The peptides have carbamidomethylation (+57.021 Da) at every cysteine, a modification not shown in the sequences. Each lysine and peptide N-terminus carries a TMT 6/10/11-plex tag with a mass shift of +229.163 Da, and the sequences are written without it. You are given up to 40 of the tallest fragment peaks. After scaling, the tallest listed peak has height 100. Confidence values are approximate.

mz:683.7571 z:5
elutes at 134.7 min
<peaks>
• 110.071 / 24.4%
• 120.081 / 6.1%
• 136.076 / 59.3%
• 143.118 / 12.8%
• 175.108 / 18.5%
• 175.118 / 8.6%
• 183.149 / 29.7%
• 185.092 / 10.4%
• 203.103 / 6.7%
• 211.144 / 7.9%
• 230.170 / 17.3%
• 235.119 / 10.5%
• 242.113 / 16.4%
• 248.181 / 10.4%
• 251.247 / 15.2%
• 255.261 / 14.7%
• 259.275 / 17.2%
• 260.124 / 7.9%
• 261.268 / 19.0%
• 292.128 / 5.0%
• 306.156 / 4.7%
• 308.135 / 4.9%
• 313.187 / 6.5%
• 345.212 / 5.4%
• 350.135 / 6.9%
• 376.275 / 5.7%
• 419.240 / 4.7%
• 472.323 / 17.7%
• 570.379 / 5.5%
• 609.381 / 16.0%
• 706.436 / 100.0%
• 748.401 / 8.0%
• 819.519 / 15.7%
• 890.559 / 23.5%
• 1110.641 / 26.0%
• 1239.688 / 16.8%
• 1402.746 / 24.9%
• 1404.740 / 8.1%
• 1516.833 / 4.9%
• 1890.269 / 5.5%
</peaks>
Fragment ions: y1 175.12, y4 472.32, y5 609.38, y6 706.44, y7 819.52, y8 890.56, y10 1110.64, y11 1239.69, y12 1402.75, y6-NH3^2 345.21, int(PI-CO) 183.15, int(PI) 211.14, int(PH) 235.12, int(GYA) 292.13, int(PHA) 306.16, int(YEG) 350.14, int(ALPH) 419.24, immonium H 110.07, immonium Y 136.08, whole tag 230.17
Rank 1: TTGIVM(ox)DSGDGVSHTVPIYEGYALPHAILR, probability 0.90
PTMs: oxidation on M6 | Monoisotopic mass: 3413.7492 Da | Backbone bonds with an ion: 9 of 29 | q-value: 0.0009 | Protein match: Actin beta/gamma 1 (MGAL_10B046341, A0A8B6ERS1) | Protein positions: 149-178 | Observed mass: 3413.749 Da

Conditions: Sampled organism(s): Mytilus galloprovincialis. Sample conditions: run type: fraction series; material: gills; mixed conditions: control, solvent control (acetone) and TDCPP 10 µg/L at 7 and 28 days; extract: high pH reversed-phase peptide fraction; fraction: fraction 5. Cleaved with trypsin. Acquisition was done on LTQ Orbitrap Elite.